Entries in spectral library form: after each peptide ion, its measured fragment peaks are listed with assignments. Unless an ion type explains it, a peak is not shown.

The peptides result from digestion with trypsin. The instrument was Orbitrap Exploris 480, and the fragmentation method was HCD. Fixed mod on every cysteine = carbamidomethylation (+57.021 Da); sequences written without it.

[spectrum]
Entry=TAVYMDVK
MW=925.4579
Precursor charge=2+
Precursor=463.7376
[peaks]
104.053 = 0.12 immonium M
129.102 = 0.32 y1-H2O+
130.086 = 0.09 y1-NH3+
136.075 = 0.43 immonium Y
143.118 = 0.13 internal AV-CO
145.097 = 1.00 a2+
147.113 = 0.21 y1+
171.113 = 0.04 internal AV
173.092 = 0.74 b2+
228.170 = 0.03 y2-H2O+
235.144 = 0.10 internal VY-CO
246.181 = 0.37 y2+
247.075 = 0.03 internal MD
263.139 = 0.11 internal VY
267.117 = 0.04 internal YM-CO
272.159 = 0.07 b3+
295.110 = 0.04 internal YM
346.142 = 0.03 internal MDV
361.208 = 0.12 y3+
410.138 = 0.20 internal YMD
492.248 = 0.19 y4+
655.311 = 0.50 y5+
754.379 = 0.55 y6+
825.418 = 0.13 y7+
Probability correct: 99%

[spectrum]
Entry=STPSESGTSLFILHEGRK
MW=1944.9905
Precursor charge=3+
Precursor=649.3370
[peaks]
110.071 = 0.13 immonium H
120.081 = 0.40 immonium F
129.102 = 0.34 y1-H2O+
130.086 = 0.11 y1-NH3+
147.113 = 0.29 y1+
161.092 = 0.28 a2+
189.086 = 0.24 b2+
313.671 = 0.06 y5++
360.236 = 0.06 y3+
489.280 = 0.10 y4+
586.643 = 1.00 y16+++
626.337 = 0.22 y5+
643.334 = 0.07 precursor-H2O+++
679.375 = 0.15 y12++
722.897 = 0.30 y13++
739.420 = 0.20 y6+
778.412 = 0.08 y14-H2O++
787.420 = 0.29 y14++
821.929 = 0.07 y15-H2O++
830.934 = 0.54 y15++
852.509 = 0.12 y7+
870.953 = 0.06 y16-NH3++
879.462 = 0.52 y16++
999.573 = 0.11 y8+
Probability correct: 99%

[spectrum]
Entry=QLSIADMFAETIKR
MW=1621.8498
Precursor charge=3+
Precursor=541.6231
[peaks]
101.071 = 0.11 a1+
102.055 = 0.07 immonium E
104.053 = 0.47 immonium M
120.081 = 0.74 immonium F
157.134 = 0.04 internal IA-CO
173.128 = 0.81 internal LS-CO
175.119 = 0.21 y1+
183.113 = 0.04 internal LS-H2O
185.128 = 0.04 internal IA
187.071 = 0.05 internal AD
200.139 = 0.20 y3-NH3++
201.088 = 0.03 internal AE
201.122 = 0.33 internal LS
214.155 = 0.43 a2+
219.080 = 0.05 internal DM-CO
224.139 = 0.11 b2-H2O+
225.121 = 0.09 b2-NH3+
242.149 = 0.14 b2+
247.076 = 0.05 internal DM
259.176 = 0.04 y4++
272.161 = 0.04 internal SIA
300.155 = 0.06 internal IAD
303.214 = 0.09 y2+
311.171 = 0.08 b3-H2O+
312.155 = 0.09 b3-NH3+
314.694 = 0.05 y5-H2O++
318.112 = 0.10 internal ADM
323.699 = 0.06 y5++
329.182 = 0.03 b3+
359.215 = 0.12 y6++
387.187 = 0.07 internal SIAD
394.144 = 0.03 internal DMF
416.296 = 0.10 y3+
424.255 = 0.04 b4-H2O+
425.242 = 0.05 b4-NH3+
432.750 = 0.22 y7++
465.181 = 0.05 internal ADMF
495.293 = 0.05 b5-H2O+
498.271 = 0.32 y8++
517.345 = 0.33 y4+
535.620 = 0.35 precursor-H2O+++
535.954 = 0.39 precursor-H2O+++ iso1
555.783 = 0.28 y9++
582.295 = 0.06 y10-H2O++
591.302 = 0.94 y10++
610.319 = 0.42 b6-H2O+
646.388 = 0.54 y5+
647.841 = 0.15 y11++
691.359 = 0.31 y12++
699.413 = 0.04 y6-H2O+
700.401 = 0.03 y6-NH3+
717.425 = 1.00 y6+
741.359 = 0.33 b7-H2O+
847.470 = 0.03 y7-NH3+
864.493 = 0.64 y7+
888.434 = 0.09 b8-H2O+
995.535 = 0.15 y8+
1110.557 = 0.18 y9+
1181.594 = 0.25 y10+
Probability correct: 99%

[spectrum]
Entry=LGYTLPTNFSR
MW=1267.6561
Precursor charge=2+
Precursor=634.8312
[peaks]
120.081 = 0.21 immonium F
136.075 = 0.65 immonium Y
143.118 = 0.05 a2+
171.113 = 0.07 b2+
175.119 = 0.06 y1+
183.149 = 0.05 internal LP-CO
187.144 = 0.05 internal TL-CO
197.128 = 0.05 internal TL-H2O
207.112 = 0.11 internal FS-CO
211.144 = 0.05 internal LP
215.139 = 0.12 internal TL
235.107 = 0.05 internal FS
237.123 = 0.07 internal YT-CO
247.107 = 0.04 internal YT-H2O
265.118 = 0.04 internal YT
304.129 = 0.06 internal GYT-H2O
322.139 = 0.06 internal GYT
334.177 = 0.04 b3+
361.187 = 0.04 y6++
417.211 = 0.12 b4-H2O+
435.224 = 0.08 b4+
520.315 = 0.05 a5+
530.298 = 0.04 b5-H2O+
548.300 = 0.05 b5+
624.308 = 0.03 y5+
625.838 = 0.05 precursor-H2O++
704.340 = 0.04 y6-NH3+
721.363 = 1.00 y6+
834.446 = 0.19 y7+
935.494 = 0.20 y8+
1098.552 = 0.03 y9+
1155.569 = 0.08 y10+
Probability correct: 90%

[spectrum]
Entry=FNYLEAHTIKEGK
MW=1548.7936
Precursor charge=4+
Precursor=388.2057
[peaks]
102.055 = 0.09 immonium E
110.071 = 0.11 immonium H
120.081 = 1.00 immonium F
129.102 = 0.38 y1-H2O+
130.086 = 0.06 y1-NH3+
136.075 = 0.47 immonium Y
147.113 = 0.13 y1+
186.123 = 0.02 y2-H2O+
204.134 = 0.07 y2+
234.123 = 0.02 a2+
245.093 = 0.03 b2-NH3+
262.118 = 0.07 b2+
295.171 = 0.03 y8+++
315.166 = 0.03 y3-H2O+
333.177 = 0.03 y3+
338.144 = 0.02 internal EAH
397.728 = 0.03 y7-H2O++
406.734 = 0.08 y7++
433.247 = 0.03 y8-H2O++
442.251 = 0.09 y8++
461.270 = 0.04 y4+
472.272 = 0.02 internal TIKE
497.769 = 0.15 y9-H2O++
506.773 = 0.16 y9++
554.312 = 0.04 y10-H2O++
675.403 = 0.08 y6+
883.501 = 0.02 y8+
Probability correct: 99%

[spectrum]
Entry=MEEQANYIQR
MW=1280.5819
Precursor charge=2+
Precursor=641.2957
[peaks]
101.071 = 0.09 immonium Q
102.055 = 0.13 immonium E
104.053 = 0.53 immonium M
136.076 = 0.07 immonium Y
175.119 = 0.32 y1+
200.104 = 0.03 internal QA
231.097 = 0.03 internal EE-CO
233.095 = 0.76 a2+
240.098 = 0.17 internal EQ-H2O
241.080 = 0.10 internal EE-H2O
258.108 = 0.12 internal EQ
259.090 = 0.07 internal EE
261.090 = 0.79 b2+
286.150 = 0.07 y2-NH3+
303.177 = 0.32 y2+
369.139 = 0.10 internal EEQ-H2O
387.150 = 0.05 internal EEQ
390.132 = 0.22 b3+
416.261 = 0.33 y3+
502.742 = 0.03 y8-NH3++
518.187 = 0.08 b4+
579.324 = 0.31 y4+
589.222 = 0.07 b5+
676.339 = 0.06 y5-NH3+
693.367 = 0.65 y5+
747.380 = 0.07 y6-NH3+
764.403 = 1.00 y6+
875.434 = 0.17 y7-NH3+
892.461 = 0.69 y7+
1003.490 = 0.11 y8-H2O+
1004.483 = 0.15 y8-NH3+
1021.503 = 0.97 y8+
1132.532 = 0.07 y9-H2O+
1133.528 = 0.09 y9-NH3+
1150.546 = 0.26 y9+
Probability correct: 99%